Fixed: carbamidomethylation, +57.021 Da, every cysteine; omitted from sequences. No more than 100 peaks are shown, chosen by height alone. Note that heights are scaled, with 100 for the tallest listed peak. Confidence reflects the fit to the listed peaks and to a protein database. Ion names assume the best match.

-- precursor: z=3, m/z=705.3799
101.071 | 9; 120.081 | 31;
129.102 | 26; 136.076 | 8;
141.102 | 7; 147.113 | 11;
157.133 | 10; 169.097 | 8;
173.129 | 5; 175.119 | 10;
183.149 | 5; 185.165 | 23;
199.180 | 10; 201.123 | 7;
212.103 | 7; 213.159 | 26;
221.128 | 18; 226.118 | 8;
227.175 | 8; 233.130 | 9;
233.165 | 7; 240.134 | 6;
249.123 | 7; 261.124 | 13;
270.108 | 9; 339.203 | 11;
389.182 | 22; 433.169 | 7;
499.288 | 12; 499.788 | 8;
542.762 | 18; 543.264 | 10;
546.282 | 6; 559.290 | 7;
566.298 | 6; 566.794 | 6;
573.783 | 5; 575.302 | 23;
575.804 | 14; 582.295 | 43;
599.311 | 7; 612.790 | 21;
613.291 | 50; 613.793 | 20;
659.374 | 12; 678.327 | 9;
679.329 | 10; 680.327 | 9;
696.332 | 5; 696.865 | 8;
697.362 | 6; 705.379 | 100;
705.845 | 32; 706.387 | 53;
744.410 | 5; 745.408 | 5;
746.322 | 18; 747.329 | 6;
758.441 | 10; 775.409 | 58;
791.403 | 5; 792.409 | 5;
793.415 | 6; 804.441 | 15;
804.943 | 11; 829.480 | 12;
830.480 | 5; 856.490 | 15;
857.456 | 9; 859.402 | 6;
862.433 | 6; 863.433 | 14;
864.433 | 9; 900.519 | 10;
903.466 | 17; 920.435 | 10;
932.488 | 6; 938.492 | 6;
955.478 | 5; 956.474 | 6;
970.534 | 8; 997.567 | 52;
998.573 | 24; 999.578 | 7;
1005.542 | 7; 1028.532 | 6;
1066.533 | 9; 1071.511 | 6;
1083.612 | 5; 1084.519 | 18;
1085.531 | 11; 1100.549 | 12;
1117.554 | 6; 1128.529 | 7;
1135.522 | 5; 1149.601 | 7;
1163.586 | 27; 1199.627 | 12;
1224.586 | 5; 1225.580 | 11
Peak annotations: y1 175.119, y4 546.282, y5 659.374, y6 758.441, y7 829.480, y8 900.519, y9 997.567, y9^2 499.288, b2 201.123, b8 932.488, b10 1117.554, b10^2 559.290, b9-18 1028.532, b10-17 1100.549, a2 173.129, precursor^3 705.379, imm. F 120.081, y9^2 iso1 499.788, y7 iso1 830.480, y9 iso1 998.573, y9 iso2 999.578
Interpretation: LSNEKFVNNAPAAVLELER - uncertain, 50%; or LSNEKFVNNAPAAVIELER - uncertain, 50%
Mass alone cannot separate the I and L versions.
Precursor neutral mass: 2113.118 Da
Likely also present: TFPYQPEVQFR (2+), giving b2 249.123, y6 775.409, y7 903.466, y8 1066.533, y9 1163.586

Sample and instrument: Protease used: trypsin. Spectra were recorded on Orbitrap Exploris 480 using HCD fragmentation.